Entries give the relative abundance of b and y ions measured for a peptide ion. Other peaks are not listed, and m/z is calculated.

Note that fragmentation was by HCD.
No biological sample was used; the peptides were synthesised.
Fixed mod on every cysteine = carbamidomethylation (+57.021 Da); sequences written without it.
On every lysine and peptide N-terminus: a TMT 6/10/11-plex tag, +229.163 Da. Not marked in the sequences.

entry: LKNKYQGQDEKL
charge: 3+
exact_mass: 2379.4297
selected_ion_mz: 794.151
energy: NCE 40
mass: [343.254, 489.360, 586.410, 618.402, 667.942, 700.512, 731.971, 733.429, 814.555, 824.511, 840.970, 861.488, 882.025, 918.509, 946.546, 1019.599, 1209.631]
abundance: [23, 52, 31, 100, 28, 29, 29, 29, 22, 10, 10, 14, 86, 45, 23, 20, 15]
label: ["b1", "y2", "b4 2+", "y3", "b5 2+", "b2", "b6 2+", "y4", "b3", "b8 2+", "y10 2+", "y5", "b9 2+", "y6", "b10 2+", "y11 2+", "y8"]

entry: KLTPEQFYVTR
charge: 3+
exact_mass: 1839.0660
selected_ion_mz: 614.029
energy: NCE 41
mass: [175.119, 276.167, 294.218, 350.760, 375.235, 401.284, 514.331, 538.298, 578.361, 587.428, 651.895, 685.367, 700.512, 733.426, 801.560, 813.425, 833.484, 942.468, 1027.655, 1039.521, 1140.568, 1155.714, 1253.652]
abundance: [69, 14, 60, 44, 8, 75, 60, 24, 100, 20, 35, 22, 8, 10, 12, 32, 6, 15, 7, 82, 12, 6, 16]
label: ["y1", "y2", "b1 2+", "b2 2+", "y3", "b3 2+", "b5 2+", "y4", "b6 2+", "b1", "b7 2+", "y5", "b2", "b8 2+", "b3", "y6", "b10 2+", "y7", "b5", "y8", "y9", "b6", "y10"]

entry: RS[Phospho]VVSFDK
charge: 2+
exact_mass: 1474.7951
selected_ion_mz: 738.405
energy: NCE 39
mass: [376.276, 386.271, 491.303, 638.371, 725.403, 751.406, 824.472, 923.540]
abundance: [100, 37, 10, 7, 17, 2, 9, 11]
label: ["y1", "b1", "y2", "y3", "y4", "b4", "y5", "y6"]

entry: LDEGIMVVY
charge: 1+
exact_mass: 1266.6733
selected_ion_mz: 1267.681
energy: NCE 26
mass: [343.254, 458.281, 587.324, 644.345, 757.429, 888.470, 987.538, 1086.607]
abundance: [5, 13, 12, 9, 40, 59, 100, 96]
label: ["b1", "b2", "b3", "b4", "b5", "b6", "b7", "b8"]

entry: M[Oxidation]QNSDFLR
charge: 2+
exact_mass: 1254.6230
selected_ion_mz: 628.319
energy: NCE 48
mass: [175.119, 288.203, 377.206, 435.271, 505.264, 550.298, 619.307, 637.330, 751.373, 821.366, 879.432]
abundance: [100, 10, 4, 60, 1, 5, 1, 3, 4, 2, 3]
label: ["y1", "y2", "b1", "y3", "b2", "y4", "b3", "y5", "y6", "b5", "y7"]

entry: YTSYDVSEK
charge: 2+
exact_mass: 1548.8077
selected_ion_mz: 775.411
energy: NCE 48
mass: [376.276, 393.234, 494.281, 505.318, 581.313, 592.350, 691.419, 744.377, 806.446, 859.404, 958.472]
abundance: [65, 100, 48, 23, 35, 36, 22, 10, 6, 79, 3]
label: ["y1", "b1", "b2", "y2", "b3", "y3", "y4", "b4", "y5", "b5", "b6"]

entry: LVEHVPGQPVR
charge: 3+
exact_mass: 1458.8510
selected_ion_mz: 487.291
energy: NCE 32
mass: [175.119, 327.190, 343.254, 354.716, 371.240, 404.250, 442.323, 499.299, 556.320, 571.365, 653.373, 708.424, 752.441, 807.493]
abundance: [4, 26, 3, 84, 8, 5, 5, 3, 12, 60, 100, 30, 3, 5]
label: ["y1", "y6 2+", "b1", "b4 2+", "y3", "b5 2+", "b2", "y4", "y5", "b3", "y6", "b4", "y7", "b5"]

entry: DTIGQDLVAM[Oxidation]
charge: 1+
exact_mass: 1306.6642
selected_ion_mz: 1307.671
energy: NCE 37
mass: [166.053, 237.090, 345.197, 446.245, 559.329, 616.350, 744.409, 859.436, 972.520, 1071.588, 1142.625]
abundance: [1, 1, 18, 29, 17, 14, 13, 100, 25, 11, 3]
label: ["y1", "y2", "b1", "b2", "b3", "b4", "b5", "b6", "b7", "b8", "b9"]

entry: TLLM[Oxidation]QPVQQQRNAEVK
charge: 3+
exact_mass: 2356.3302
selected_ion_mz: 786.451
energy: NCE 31
mass: [331.218, 376.276, 444.302, 473.288, 475.344, 537.317, 557.386, 601.346, 604.387, 665.375, 675.424, 704.421, 763.436, 784.943, 789.467, 827.465, 832.480, 841.964, 900.983, 942.004, 957.525, 991.538, 1014.067, 1028.601, 1156.660]
abundance: [73, 67, 60, 7, 60, 13, 67, 13, 20, 13, 20, 27, 100, 13, 27, 40, 47, 7, 33, 27, 33, 13, 33, 13, 13]
label: ["b1", "y1", "b2", "y6 2+", "y2", "y7 2+", "b3", "y8 2+", "y3", "y9 2+", "y4", "b4", "y11 2+", "b11 2+", "y5", "y12 2+", "b5", "b12 2+", "y13 2+", "b14 2+", "y14 2+", "b15 2+", "y15 2+", "b7", "b8"]

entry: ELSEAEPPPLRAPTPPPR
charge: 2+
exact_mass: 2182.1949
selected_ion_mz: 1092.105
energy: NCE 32
mass: [175.119, 359.213, 369.224, 466.277, 472.297, 559.329, 648.383, 664.378, 688.371, 735.415, 748.423, 759.409, 760.420, 859.470, 888.451, 913.002, 956.523, 1005.049, 1295.758, 1448.795, 1495.838, 1519.832, 1717.932]
abundance: [7, 10, 2, 21, 8, 4, 81, 5, 14, 7, 17, 16, 4, 5, 100, 28, 3, 8, 60, 5, 3, 3, 8]
label: ["y1", "b1", "y3", "y4", "b2", "b3", "y12 2+", "y6", "b4", "y7", "y14 2+", "b5", "b12 2+", "b14 2+", "b6", "y17 2+", "b16 2+", "b17 2+", "y12", "b11", "y14", "b12", "b14"]

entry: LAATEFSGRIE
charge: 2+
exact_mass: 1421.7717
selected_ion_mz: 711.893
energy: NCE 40
mass: [148.060, 261.145, 343.254, 414.291, 417.246, 474.267, 485.328, 561.299, 581.825, 586.376, 708.367, 715.419, 837.410, 862.487, 938.458, 949.519, 1006.541, 1009.495, 1080.532]
abundance: [9, 15, 89, 66, 10, 9, 38, 13, 55, 38, 37, 100, 13, 27, 21, 11, 12, 30, 48]
label: ["y1", "y2", "b1", "b2", "y3", "y4", "b3", "y5", "b9 2+", "b4", "y6", "b5", "y7", "b6", "y8", "b7", "b8", "y9", "y10"]

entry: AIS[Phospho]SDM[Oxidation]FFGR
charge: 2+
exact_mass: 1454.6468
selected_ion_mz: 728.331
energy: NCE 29
mass: [175.119, 232.140, 301.207, 379.209, 414.291, 526.277, 673.313, 783.349, 875.372, 930.384]
abundance: [62, 23, 100, 13, 65, 30, 76, 41, 29, 10]
label: ["y1", "y2", "b1", "y3", "b2", "y4", "y5", "b5", "y7", "b6"]

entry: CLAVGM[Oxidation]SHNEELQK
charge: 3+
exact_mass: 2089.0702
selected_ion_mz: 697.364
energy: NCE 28
mass: [252.671, 376.276, 390.201, 495.277, 504.334, 551.273, 563.806, 574.322, 607.322, 608.294, 617.418, 672.816, 680.840, 709.351, 730.412, 737.337, 746.461, 758.885, 793.879, 850.946, 857.908, 875.504, 877.447, 964.479, 989.547, 1101.538, 1126.605]
abundance: [1, 74, 15, 5, 92, 46, 56, 27, 22, 93, 86, 96, 5, 17, 20, 100, 64, 6, 37, 3, 13, 47, 14, 16, 58, 4, 3]
label: ["y2 2+", "y1", "b1", "y6 2+", "y2", "b8 2+", "y7 2+", "b3", "y8 2+", "b9 2+", "y3", "b10 2+", "y9 2+", "y10 2+", "b5", "b11 2+", "y4", "y11 2+", "b12 2+", "y13 2+", "b13 2+", "y5", "b6", "b7", "y6", "b8", "y7"]

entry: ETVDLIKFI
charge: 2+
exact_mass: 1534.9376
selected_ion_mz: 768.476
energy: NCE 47
mass: [359.213, 460.260, 559.329, 629.395, 636.428, 674.356, 749.512, 787.440, 862.596, 900.524, 977.623]
abundance: [34, 26, 9, 2, 13, 100, 5, 23, 2, 7, 1]
label: ["b1", "b2", "b3", "b7 2+", "y3", "b4", "y4", "b5", "y5", "b6", "y6"]